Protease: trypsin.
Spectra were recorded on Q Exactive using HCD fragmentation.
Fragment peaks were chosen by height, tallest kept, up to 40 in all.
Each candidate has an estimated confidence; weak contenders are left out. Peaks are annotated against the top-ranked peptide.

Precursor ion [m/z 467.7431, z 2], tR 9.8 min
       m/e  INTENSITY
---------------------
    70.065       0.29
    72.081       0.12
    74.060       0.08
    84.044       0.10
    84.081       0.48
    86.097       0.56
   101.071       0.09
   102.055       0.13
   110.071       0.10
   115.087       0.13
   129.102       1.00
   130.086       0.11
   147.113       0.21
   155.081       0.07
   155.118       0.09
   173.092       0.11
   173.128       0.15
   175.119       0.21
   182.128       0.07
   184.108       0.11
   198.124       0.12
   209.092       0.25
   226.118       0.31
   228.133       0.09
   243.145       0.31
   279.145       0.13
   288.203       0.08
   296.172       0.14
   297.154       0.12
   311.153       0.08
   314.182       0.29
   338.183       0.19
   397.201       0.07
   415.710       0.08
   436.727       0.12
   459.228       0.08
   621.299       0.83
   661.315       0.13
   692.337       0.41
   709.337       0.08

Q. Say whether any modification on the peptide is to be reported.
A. No modification to report.

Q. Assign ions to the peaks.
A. 175.12 = y1, 338.18 = y2, 621.30 = y5, 311.15 = y5++, 692.34 = y6, 243.15 = b2, 314.18 = b3, 226.12 = b2-NH3, 296.17 = b3-H2O, 297.15 = b3-NH3, 459.23 = precursor-NH3++, 155.08 = internal-PG, 70.07 = immonium P, 84.04 = immonium E-H2O, 84.08 = immonium K-NH3, 102.06 = immonium E

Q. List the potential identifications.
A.
  NKAPGEYR | high